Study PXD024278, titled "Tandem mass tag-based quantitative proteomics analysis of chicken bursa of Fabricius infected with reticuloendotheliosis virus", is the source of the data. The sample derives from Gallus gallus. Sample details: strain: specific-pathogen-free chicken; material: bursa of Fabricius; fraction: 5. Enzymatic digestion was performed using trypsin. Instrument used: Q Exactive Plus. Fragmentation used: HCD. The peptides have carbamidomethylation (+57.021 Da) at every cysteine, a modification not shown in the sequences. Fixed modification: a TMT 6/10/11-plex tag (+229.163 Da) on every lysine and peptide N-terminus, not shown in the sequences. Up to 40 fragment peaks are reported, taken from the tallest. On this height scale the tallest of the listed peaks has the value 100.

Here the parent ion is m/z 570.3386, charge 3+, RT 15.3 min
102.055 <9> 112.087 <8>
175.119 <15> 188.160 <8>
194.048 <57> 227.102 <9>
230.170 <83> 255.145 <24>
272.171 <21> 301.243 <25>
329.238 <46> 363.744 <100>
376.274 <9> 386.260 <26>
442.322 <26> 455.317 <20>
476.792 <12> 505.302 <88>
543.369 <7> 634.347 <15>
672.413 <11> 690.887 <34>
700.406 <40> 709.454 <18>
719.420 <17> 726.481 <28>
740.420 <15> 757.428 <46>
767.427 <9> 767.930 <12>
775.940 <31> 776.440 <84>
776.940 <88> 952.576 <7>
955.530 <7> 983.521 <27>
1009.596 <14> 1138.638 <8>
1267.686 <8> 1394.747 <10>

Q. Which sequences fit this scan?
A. VIEEGPEPKPR
ID confidence: 99%
Other contenders: n/a

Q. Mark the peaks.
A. 175.119 [y1], 272.171 [y2], 726.481 [y4], 363.744 [y4++], 952.576 [y6], 476.792 [y6++], 1009.596 [y7], 505.302 [y7++], 1138.638 [y8], 1267.686 [y9], 634.347 [y9++], 690.887 [y10++], 329.238 [b1], 442.322 [b2], 700.406 [b4], 757.428 [b5], 983.521 [b7], 719.420 [b9++], 255.145 [y2-NH3], 709.454 [y4-NH3], 301.243 [a1], 543.369 [a3], 672.413 [a4], 955.530 [a7], 227.102 [int(PE)], 455.317 [int(PK)], 102.055 [immonium E], 112.087 [immonium R-NH3], 230.170 [whole tag]

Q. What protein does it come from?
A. RNA helicase aquarius (AQR, A0A8V0XHD1), residues 660 to 670.

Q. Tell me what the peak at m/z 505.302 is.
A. The m/z 505.302 peak is y7++, meaning the last 7 residues (GPEPKPR), charge 2+.

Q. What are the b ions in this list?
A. b1, b2, b4, b5, b7 and b9.